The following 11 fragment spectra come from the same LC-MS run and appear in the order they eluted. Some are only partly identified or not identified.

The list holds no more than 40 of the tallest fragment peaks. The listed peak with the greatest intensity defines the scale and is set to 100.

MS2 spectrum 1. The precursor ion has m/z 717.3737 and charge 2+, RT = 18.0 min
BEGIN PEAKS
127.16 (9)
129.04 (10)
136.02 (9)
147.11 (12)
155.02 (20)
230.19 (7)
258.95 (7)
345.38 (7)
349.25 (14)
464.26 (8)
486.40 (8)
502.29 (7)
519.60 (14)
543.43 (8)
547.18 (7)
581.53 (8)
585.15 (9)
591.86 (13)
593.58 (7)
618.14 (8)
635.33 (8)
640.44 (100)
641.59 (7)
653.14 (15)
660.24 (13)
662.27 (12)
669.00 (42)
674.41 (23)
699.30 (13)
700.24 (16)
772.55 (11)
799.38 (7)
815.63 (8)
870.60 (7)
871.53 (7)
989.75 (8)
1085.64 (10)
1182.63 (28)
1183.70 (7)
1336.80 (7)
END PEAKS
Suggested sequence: PGPPTNAHVVDTTK
Estimated confidence: very strong
Runners-up: nothing close
Error: +1.3 ppm
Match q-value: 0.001
Source protein: Titin (Ttn, A2ASS6)
Protein positions: 25709-25722
Protein's organism: Mus musculus
Annotation:
BEGIN PEAKS
127.16 (9) <a2>
129.04 (10) <y1-H2O>
136.02 (9) <?>
147.11 (12) <y1>
155.02 (20) <b2>
230.19 (7) <y2-H2O>
258.95 (7) <?>
345.38 (7) <?>
349.25 (14) <y3 or b4>
464.26 (8) <y4>
486.40 (8) <?>
502.29 (7) <?>
519.60 (14) <?>
543.43 (8) <y10 2+ or b11 2+>
547.18 (7) <b6-NH3>
581.53 (8) <?>
585.15 (9) <?>
591.86 (13) <y11 2+>
593.58 (7) <?>
618.14 (8) <?>
635.33 (8) <b7>
640.44 (100) <y12 2+>
641.59 (7) <?>
653.14 (15) <?>
660.24 (13) <?>
662.27 (12) <y6>
669.00 (42) <y13 2+>
674.41 (23) <?>
699.30 (13) <?>
700.24 (16) <?>
772.55 (11) <b8>
799.38 (7) <y7>
815.63 (8) <?>
870.60 (7) <y8>
871.53 (7) <b9>
989.75 (8) <?>
1085.64 (10) <y10 or b11>
1182.63 (28) <y11>
1183.70 (7) <y11 iso1>
1336.80 (7) <y13>
END PEAKS

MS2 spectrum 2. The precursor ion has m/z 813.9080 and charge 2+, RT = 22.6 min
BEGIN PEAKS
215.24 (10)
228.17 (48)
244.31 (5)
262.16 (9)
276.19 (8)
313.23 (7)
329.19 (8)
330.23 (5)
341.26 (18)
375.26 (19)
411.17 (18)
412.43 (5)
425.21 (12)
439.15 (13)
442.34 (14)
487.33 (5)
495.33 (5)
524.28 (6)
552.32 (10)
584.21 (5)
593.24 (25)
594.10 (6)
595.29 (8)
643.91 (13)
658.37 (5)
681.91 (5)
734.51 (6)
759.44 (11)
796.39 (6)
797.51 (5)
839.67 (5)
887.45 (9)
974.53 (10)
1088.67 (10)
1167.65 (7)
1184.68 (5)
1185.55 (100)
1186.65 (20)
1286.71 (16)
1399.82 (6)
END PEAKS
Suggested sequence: LNITPNSGATGNN[+0.9840]AGPK
Estimated confidence: moderate
Runners-up: LNITPNSGATGN[+0.9840]NAGPK - very weak
Source protein: Protein NDRG1 (Ndrg1, Q62433)
Protein positions: 372-388
Protein's organism: Mus musculus
Annotation for the first candidate:
BEGIN PEAKS
215.24 (10) <?>
228.17 (48) <b2>
244.31 (5) <y2>
262.16 (9) <?>
276.19 (8) <?>
313.23 (7) <a3>
329.19 (8) <?>
330.23 (5) <?>
341.26 (18) <b3>
375.26 (19) <?>
411.17 (18) <?>
412.43 (5) <?>
425.21 (12) <b4-NH3>
439.15 (13) <?>
442.34 (14) <b4>
487.33 (5) <y5>
495.33 (5) <?>
524.28 (6) <?>
552.32 (10) <?>
584.21 (5) <?>
593.24 (25) <y13 2+>
594.10 (6) <?>
595.29 (8) <?>
643.91 (13) <y14 2+>
658.37 (5) <y7>
681.91 (5) <?>
734.51 (6) <?>
759.44 (11) <y8>
796.39 (6) <?>
797.51 (5) <b8>
839.67 (5) <?>
887.45 (9) <y10>
974.53 (10) <y11>
1088.67 (10) <y12>
1167.65 (7) <y13-H2O>
1184.68 (5) <?>
1185.55 (100) <y13>
1186.65 (20) <y13 iso1>
1286.71 (16) <y14>
1399.82 (6) <y15>
END PEAKS

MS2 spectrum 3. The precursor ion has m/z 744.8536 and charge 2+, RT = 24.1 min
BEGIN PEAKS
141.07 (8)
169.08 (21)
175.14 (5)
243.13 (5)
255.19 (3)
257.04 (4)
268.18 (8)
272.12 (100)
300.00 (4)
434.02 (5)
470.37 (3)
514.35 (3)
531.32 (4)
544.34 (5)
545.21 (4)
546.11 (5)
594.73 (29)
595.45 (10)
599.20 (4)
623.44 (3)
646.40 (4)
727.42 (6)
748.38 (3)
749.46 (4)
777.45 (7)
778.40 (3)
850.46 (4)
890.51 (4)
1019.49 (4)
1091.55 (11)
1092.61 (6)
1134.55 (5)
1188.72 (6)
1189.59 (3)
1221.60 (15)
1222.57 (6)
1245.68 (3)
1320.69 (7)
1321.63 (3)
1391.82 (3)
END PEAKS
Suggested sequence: PAVSDEIMDQQQK
Estimated confidence: very strong
Runners-up: nothing close
Error: +0.0 ppm
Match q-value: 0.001
Source protein: Advillin (Avil, O88398)
Protein positions: 235-247
Protein's organism: Mus musculus
Annotation:
BEGIN PEAKS
141.07 (8) <a2>
169.08 (21) <b2>
175.14 (5) <?>
243.13 (5) <?>
255.19 (3) <?>
257.04 (4) <?>
268.18 (8) <b3>
272.12 (100) <?>
300.00 (4) <?>
434.02 (5) <?>
470.37 (3) <b5>
514.35 (3) <y4-NH3>
531.32 (4) <y4>
544.34 (5) <?>
545.21 (4) <?>
546.11 (5) <?>
594.73 (29) <?>
595.45 (10) <?>
599.20 (4) <b6>
623.44 (3) <?>
646.40 (4) <y5>
727.42 (6) <?>
748.38 (3) <?>
749.46 (4) <?>
777.45 (7) <y6>
778.40 (3) <y6 iso1>
850.46 (4) <?>
890.51 (4) <y7>
1019.49 (4) <y8>
1091.55 (11) <?>
1092.61 (6) <?>
1134.55 (5) <y9>
1188.72 (6) <?>
1189.59 (3) <?>
1221.60 (15) <y10>
1222.57 (6) <y10 iso1>
1245.68 (3) <?>
1320.69 (7) <y11>
1321.63 (3) <y11 iso1>
1391.82 (3) <y12>
END PEAKS

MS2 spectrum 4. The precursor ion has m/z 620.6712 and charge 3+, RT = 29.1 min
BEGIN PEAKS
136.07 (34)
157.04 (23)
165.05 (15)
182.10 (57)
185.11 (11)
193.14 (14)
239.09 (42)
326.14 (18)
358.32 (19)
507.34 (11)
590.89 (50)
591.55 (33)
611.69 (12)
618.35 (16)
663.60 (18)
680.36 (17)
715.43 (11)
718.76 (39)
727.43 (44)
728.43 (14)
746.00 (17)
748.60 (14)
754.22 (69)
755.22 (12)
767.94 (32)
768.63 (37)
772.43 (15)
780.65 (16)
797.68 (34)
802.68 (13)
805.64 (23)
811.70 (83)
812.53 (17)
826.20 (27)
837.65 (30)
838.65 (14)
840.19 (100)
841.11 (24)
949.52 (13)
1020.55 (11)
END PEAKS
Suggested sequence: RTVPTGDLALRPGTVSGY
Estimated confidence: strong
Runners-up: nothing close
Error: +0.9 ppm
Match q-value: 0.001
Source protein: Periaxin (Prx, O55103)
Protein positions: 98-115
Protein's organism: Mus musculus
Annotation:
BEGIN PEAKS
136.07 (34) <immonium Y>
157.04 (23) <?>
165.05 (15) <?>
182.10 (57) <y1>
185.11 (11) <?>
193.14 (14) <?>
239.09 (42) <y2>
326.14 (18) <y3>
358.32 (19) <?>
507.34 (11) <?>
590.89 (50) <b11 2+>
591.55 (33) <?>
611.69 (12) <?>
618.35 (16) <?>
663.60 (18) <?>
680.36 (17) <y7>
715.43 (11) <?>
718.76 (39) <b14 2+>
727.43 (44) <b7>
728.43 (14) <b7 iso1>
746.00 (17) <?>
748.60 (14) <?>
754.22 (69) <?>
755.22 (12) <?>
767.94 (32) <b15 2+>
768.63 (37) <?>
772.43 (15) <?>
780.65 (16) <?>
797.68 (34) <?>
802.68 (13) <?>
805.64 (23) <?>
811.70 (83) <b16 2+>
812.53 (17) <?>
826.20 (27) <?>
837.65 (30) <?>
838.65 (14) <?>
840.19 (100) <b17 2+>
841.11 (24) <?>
949.52 (13) <y9>
1020.55 (11) <y10>
END PEAKS

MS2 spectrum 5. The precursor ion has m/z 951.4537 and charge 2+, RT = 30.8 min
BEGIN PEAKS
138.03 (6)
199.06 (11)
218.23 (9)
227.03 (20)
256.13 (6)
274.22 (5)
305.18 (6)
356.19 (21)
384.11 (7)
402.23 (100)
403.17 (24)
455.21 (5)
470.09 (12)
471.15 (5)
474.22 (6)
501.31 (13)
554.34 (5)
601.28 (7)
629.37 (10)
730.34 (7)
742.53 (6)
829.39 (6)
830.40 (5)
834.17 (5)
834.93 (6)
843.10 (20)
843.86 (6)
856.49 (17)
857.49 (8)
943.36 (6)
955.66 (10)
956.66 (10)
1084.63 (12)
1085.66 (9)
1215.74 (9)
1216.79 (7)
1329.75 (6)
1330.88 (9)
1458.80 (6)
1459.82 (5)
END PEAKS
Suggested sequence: DTPEENMEVNIQVPSAK via the M+1 peak
Estimated confidence: very strong
Runners-up: nothing close
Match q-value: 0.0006
Source protein: AHNAK nucleoprotein 2 (Ahnak2, A0A7N9VR94)
Protein positions: 459-475
Protein's organism: Mus musculus
Annotation:
BEGIN PEAKS
138.03 (6) <?>
199.06 (11) <b2-H2O>
218.23 (9) <y2>
227.03 (20) <?>
256.13 (6) <?>
274.22 (5) <?>
305.18 (6) <y3>
356.19 (21) <?>
384.11 (7) <y4-H2O>
402.23 (100) <y4>
403.17 (24) <y4 iso1>
455.21 (5) <?>
470.09 (12) <?>
471.15 (5) <?>
474.22 (6) <?>
501.31 (13) <y5>
554.34 (5) <b5-H2O>
601.28 (7) <?>
629.37 (10) <y6>
730.34 (7) <?>
742.53 (6) <y7>
829.39 (6) <?>
830.40 (5) <?>
834.17 (5) <?>
834.93 (6) <?>
843.10 (20) <y15 2+>
843.86 (6) <?>
856.49 (17) <y8>
857.49 (8) <y8 iso1>
943.36 (6) <?>
955.66 (10) <y9>
956.66 (10) <?>
1084.63 (12) <y10>
1085.66 (9) <y10 iso1>
1215.74 (9) <y11>
1216.79 (7) <y11 iso1>
1329.75 (6) <y12>
1330.88 (9) <?>
1458.80 (6) <y13>
1459.82 (5) <y13 iso1>
END PEAKS

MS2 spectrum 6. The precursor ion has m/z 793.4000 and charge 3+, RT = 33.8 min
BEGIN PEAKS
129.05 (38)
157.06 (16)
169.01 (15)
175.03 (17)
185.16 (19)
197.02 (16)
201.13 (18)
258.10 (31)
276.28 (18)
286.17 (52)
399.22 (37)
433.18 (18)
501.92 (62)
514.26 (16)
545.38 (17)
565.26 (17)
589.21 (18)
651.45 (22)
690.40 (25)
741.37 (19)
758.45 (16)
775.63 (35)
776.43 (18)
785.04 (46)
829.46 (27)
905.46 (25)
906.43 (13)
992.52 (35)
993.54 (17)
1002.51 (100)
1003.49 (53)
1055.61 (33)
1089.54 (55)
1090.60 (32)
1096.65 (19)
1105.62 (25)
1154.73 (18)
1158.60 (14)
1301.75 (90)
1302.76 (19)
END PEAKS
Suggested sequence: FKPLFPDETTLSPSQTEDVAR
Estimated confidence: strong
Runners-up: nothing close
Error: -0.8 ppm
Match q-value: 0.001
Source protein: Sushi domain-containing protein 2 (Susd2, Q9DBX3)
Protein positions: 658-678
Protein's organism: Mus musculus
Annotation:
BEGIN PEAKS
129.05 (38) <?>
157.06 (16) <y1-H2O>
169.01 (15) <?>
175.03 (17) <y1>
185.16 (19) <?>
197.02 (16) <?>
201.13 (18) <?>
258.10 (31) <b2-H2O>
276.28 (18) <b2>
286.17 (52) <?>
399.22 (37) <?>
433.18 (18) <?>
501.92 (62) <y9 2+>
514.26 (16) <?>
545.38 (17) <y10 2+>
565.26 (17) <?>
589.21 (18) <y5 or b10 2+>
651.45 (22) <?>
690.40 (25) <y6>
741.37 (19) <?>
758.45 (16) <y14-H2O 2+>
775.63 (35) <?>
776.43 (18) <?>
785.04 (46) <?>
829.46 (27) <?>
905.46 (25) <y8>
906.43 (13) <y8 iso1>
992.52 (35) <?>
993.54 (17) <?>
1002.51 (100) <y9>
1003.49 (53) <?>
1055.61 (33) <?>
1089.54 (55) <y10>
1090.60 (32) <y10 iso1>
1096.65 (19) <?>
1105.62 (25) <?>
1154.73 (18) <?>
1158.60 (14) <b10-H2O>
1301.75 (90) <?>
1302.76 (19) <?>
END PEAKS

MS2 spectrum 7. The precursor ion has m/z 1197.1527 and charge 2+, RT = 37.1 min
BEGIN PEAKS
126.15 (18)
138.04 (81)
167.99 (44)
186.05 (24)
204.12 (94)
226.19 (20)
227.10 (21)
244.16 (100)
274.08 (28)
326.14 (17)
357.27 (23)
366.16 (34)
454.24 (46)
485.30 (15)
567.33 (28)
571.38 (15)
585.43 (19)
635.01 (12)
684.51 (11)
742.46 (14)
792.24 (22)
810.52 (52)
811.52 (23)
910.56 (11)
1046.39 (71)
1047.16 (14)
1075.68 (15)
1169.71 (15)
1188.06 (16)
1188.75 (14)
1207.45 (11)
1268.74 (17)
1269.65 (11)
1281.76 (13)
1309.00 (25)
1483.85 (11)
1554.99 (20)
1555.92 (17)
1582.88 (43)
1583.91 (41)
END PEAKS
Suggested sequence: VSDIRLPEMQVSQVPEVQLPK via the M+1 peak
Estimated confidence: very strong
Runners-up: nothing close
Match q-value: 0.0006
Source protein: Periaxin (Prx, O55103)
Protein positions: 702-722
Protein's organism: Mus musculus
Annotation:
BEGIN PEAKS
126.15 (18) <?>
138.04 (81) <?>
167.99 (44) <?>
186.05 (24) <?>
204.12 (94) <?>
226.19 (20) <y2-H2O>
227.10 (21) <y2-NH3>
244.16 (100) <y2>
274.08 (28) <a3>
326.14 (17) <?>
357.27 (23) <y3>
366.16 (34) <?>
454.24 (46) <?>
485.30 (15) <y4>
567.33 (28) <y5-NH3>
571.38 (15) <b5>
585.43 (19) <b10 2+>
635.01 (12) <b11 2+>
684.51 (11) <b6>
742.46 (14) <?>
792.24 (22) <b14 2+>
810.52 (52) <y7>
811.52 (23) <y7 iso1>
910.56 (11) <b8>
1046.39 (71) <y18 2+>
1047.16 (14) <?>
1075.68 (15) <?>
1169.71 (15) <b10>
1188.06 (16) <?>
1188.75 (14) <?>
1207.45 (11) <?>
1268.74 (17) <b11>
1269.65 (11) <b11 iso1>
1281.76 (13) <?>
1309.00 (25) <?>
1483.85 (11) <b13>
1554.99 (20) <?>
1555.92 (17) <?>
1582.88 (43) <b14>
1583.91 (41) <b14 iso1>
END PEAKS

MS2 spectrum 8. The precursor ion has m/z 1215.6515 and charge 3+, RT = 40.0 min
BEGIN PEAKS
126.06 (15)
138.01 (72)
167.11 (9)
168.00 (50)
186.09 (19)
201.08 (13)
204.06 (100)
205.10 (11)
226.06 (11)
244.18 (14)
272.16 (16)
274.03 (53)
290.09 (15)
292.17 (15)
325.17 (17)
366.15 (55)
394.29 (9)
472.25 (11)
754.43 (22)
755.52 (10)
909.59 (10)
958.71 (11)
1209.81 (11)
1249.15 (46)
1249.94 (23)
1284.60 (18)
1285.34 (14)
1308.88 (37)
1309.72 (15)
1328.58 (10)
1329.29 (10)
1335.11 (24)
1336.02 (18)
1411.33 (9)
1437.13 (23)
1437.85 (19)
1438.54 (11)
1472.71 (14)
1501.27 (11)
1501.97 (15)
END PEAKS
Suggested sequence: AEAEAATGAGFTAPQIELVGPRLPSAEVGVPQVSVPK via the M+1 peak
Estimated confidence: weak
Runners-up: AEAEAATGAGFTAPQLELVGPRLPSAEVGVPQVSVPK via the M+1 peak - weak
Annotation for the first candidate:
BEGIN PEAKS
126.06 (15) <?>
138.01 (72) <?>
167.11 (9) <?>
168.00 (50) <?>
186.09 (19) <?>
201.08 (13) <b2>
204.06 (100) <?>
205.10 (11) <?>
226.06 (11) <y2-H2O>
244.18 (14) <y2>
272.16 (16) <b3>
274.03 (53) <?>
290.09 (15) <?>
292.17 (15) <?>
325.17 (17) <y3-H2O>
366.15 (55) <?>
394.29 (9) <?>
472.25 (11) <b5>
754.43 (22) <y7>
755.52 (10) <y7 iso1>
909.59 (10) <?>
958.71 (11) <y19 2+>
1209.81 (11) <?>
1249.15 (46) <y24 2+>
1249.94 (23) <?>
1284.60 (18) <y25 2+>
1285.34 (14) <?>
1308.88 (37) <?>
1309.72 (15) <?>
1328.58 (10) <?>
1329.29 (10) <?>
1335.11 (24) <y26 2+>
1336.02 (18) <?>
1411.33 (9) <?>
1437.13 (23) <y28 2+ or b30-H2O 2+>
1437.85 (19) <?>
1438.54 (11) <?>
1472.71 (14) <y29 2+>
1501.27 (11) <y30 2+>
1501.97 (15) <?>
END PEAKS

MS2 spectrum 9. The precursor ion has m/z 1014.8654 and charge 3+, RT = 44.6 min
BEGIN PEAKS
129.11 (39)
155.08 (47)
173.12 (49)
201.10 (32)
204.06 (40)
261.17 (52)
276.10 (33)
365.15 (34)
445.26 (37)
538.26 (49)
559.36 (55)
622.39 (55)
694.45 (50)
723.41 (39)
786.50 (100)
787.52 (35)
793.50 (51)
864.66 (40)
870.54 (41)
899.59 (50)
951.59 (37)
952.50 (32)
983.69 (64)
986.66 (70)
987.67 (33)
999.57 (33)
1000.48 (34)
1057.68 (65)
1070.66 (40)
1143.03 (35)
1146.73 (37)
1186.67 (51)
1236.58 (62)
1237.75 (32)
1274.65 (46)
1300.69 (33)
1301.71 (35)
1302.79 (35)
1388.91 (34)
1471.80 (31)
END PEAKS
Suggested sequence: GGRFYITGFFQILAGLCVM[+15.9949]SAAAIYTVR via the M+1 peak
Estimated confidence: strong
Runners-up: nothing close
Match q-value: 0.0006
Source protein: Peripheral myelin protein 22 (Pmp22, P16646)
Protein positions: 93-120
Protein's organism: Mus musculus
Annotation:
BEGIN PEAKS
129.11 (39) <?>
155.08 (47) <?>
173.12 (49) <?>
201.10 (32) <?>
204.06 (40) <?>
261.17 (52) <?>
276.10 (33) <?>
365.15 (34) <?>
445.26 (37) <?>
538.26 (49) <y4>
559.36 (55) <?>
622.39 (55) <?>
694.45 (50) <b6>
723.41 (39) <?>
786.50 (100) <b14 2+>
787.52 (35) <?>
793.50 (51) <y7>
864.66 (40) <y8>
870.54 (41) <?>
899.59 (50) <?>
951.59 (37) <y9>
952.50 (32) <?>
983.69 (64) <?>
986.66 (70) <?>
987.67 (33) <?>
999.57 (33) <b9>
1000.48 (34) <?>
1057.68 (65) <?>
1070.66 (40) <?>
1143.03 (35) <?>
1146.73 (37) <b10>
1186.67 (51) <?>
1236.58 (62) <?>
1237.75 (32) <?>
1274.65 (46) <b11>
1300.69 (33) <y12>
1301.71 (35) <?>
1302.79 (35) <?>
1388.91 (34) <?>
1471.80 (31) <?>
END PEAKS

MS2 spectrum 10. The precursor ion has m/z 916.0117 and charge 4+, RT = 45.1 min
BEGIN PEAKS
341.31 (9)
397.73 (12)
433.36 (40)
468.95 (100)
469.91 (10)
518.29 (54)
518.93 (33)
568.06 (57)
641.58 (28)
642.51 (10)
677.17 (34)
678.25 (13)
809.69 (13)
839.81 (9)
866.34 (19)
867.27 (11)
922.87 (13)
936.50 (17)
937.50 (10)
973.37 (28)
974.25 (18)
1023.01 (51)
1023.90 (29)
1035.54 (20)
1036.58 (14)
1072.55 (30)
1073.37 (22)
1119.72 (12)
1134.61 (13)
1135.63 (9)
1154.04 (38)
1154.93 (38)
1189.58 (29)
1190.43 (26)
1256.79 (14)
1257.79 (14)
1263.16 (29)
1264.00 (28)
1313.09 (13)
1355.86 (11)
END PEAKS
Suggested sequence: HYHENIAAVVFAYVVTLIYVVHAVFSLIRWK via the M+3 peak
Estimated confidence: very strong
Runners-up: nothing close
Source protein: Myelin and lymphocyte protein (Mal, O09198)
Protein positions: 121-151
Protein's organism: Mus musculus
Annotation:
BEGIN PEAKS
341.31 (9) <b5 2+>
397.73 (12) <b6 2+>
433.36 (40) <b7 2+>
468.95 (100) <b8 2+>
469.91 (10) <?>
518.29 (54) <b9 2+>
518.93 (33) <?>
568.06 (57) <b10 2+>
641.58 (28) <b11 2+>
642.51 (10) <?>
677.17 (34) <b12 2+>
678.25 (13) <?>
809.69 (13) <y13 2+>
839.81 (9) <?>
866.34 (19) <y14 2+>
867.27 (11) <?>
922.87 (13) <y15 2+>
936.50 (17) <b8>
937.50 (10) <b8 iso1>
973.37 (28) <y16 2+>
974.25 (18) <?>
1023.01 (51) <y17 2+>
1023.90 (29) <?>
1035.54 (20) <b9>
1036.58 (14) <b9 iso1>
1072.55 (30) <y18 2+>
1073.37 (22) <?>
1119.72 (12) <y9>
1134.61 (13) <b10>
1135.63 (9) <b10 iso1>
1154.04 (38) <y19 2+>
1154.93 (38) <?>
1189.58 (29) <y20 2+>
1190.43 (26) <?>
1256.79 (14) <y10>
1257.79 (14) <?>
1263.16 (29) <y21 2+>
1264.00 (28) <?>
1313.09 (13) <?>
1355.86 (11) <y11>
END PEAKS

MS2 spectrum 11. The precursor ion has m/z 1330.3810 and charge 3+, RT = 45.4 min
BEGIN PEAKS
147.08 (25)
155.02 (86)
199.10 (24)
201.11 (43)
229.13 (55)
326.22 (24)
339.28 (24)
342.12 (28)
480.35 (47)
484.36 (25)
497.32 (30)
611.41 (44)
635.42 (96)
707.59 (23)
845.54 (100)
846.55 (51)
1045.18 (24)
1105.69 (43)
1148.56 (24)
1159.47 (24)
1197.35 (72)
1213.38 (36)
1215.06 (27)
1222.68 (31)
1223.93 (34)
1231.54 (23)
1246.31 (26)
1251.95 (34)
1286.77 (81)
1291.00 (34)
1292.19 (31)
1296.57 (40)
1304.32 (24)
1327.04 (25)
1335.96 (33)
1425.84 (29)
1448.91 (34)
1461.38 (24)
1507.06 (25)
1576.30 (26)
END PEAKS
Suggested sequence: MPPWVNIWLLGSICLSMSLHFLILYVDPLPMIFK via the M+2 peak
Estimated confidence: strong
Runners-up: nothing close
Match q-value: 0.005
Source protein: Sarcoplasmic/endoplasmic reticulum calcium ATPase 1 (Atp2a1, Q8R429)
Protein positions: 925-958
Protein's organism: Mus musculus
Annotation:
BEGIN PEAKS
147.08 (25) <y1>
155.02 (86) <?>
199.10 (24) <?>
201.11 (43) <a2>
229.13 (55) <b2>
326.22 (24) <b3>
339.28 (24) <?>
342.12 (28) <?>
480.35 (47) <?>
484.36 (25) <a4>
497.32 (30) <?>
611.41 (44) <b5>
635.42 (96) <y5>
707.59 (23) <?>
845.54 (100) <y7>
846.55 (51) <y7 iso1>
1045.18 (24) <?>
1105.69 (43) <?>
1148.56 (24) <?>
1159.47 (24) <y30 3+>
1197.35 (72) <?>
1213.38 (36) <b21 2+>
1215.06 (27) <?>
1222.68 (31) <y10>
1223.93 (34) <?>
1231.54 (23) <?>
1246.31 (26) <?>
1251.95 (34) <?>
1286.77 (81) <?>
1291.00 (34) <?>
1292.19 (31) <?>
1296.57 (40) <?>
1304.32 (24) <?>
1327.04 (25) <b23 2+>
1335.96 (33) <y11>
1425.84 (29) <y25 2+>
1448.91 (34) <y12>
1461.38 (24) <?>
1507.06 (25) <?>
1576.30 (26) <?>
END PEAKS

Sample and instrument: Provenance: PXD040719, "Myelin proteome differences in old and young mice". Derived from Mus musculus. Recorded for this sample: strain: C57BL/6J; material: sciatic nerve myelin fraction (pooled nerves); extract: myelin isolated by sucrose gradient ultracentrifugation. Cleavage enzyme: trypsin. The instrument was Orbitrap Fusion Lumos, and the fragmentation method was HCD. Fragments were measured at unit resolution, so match them within 0.5 m/z.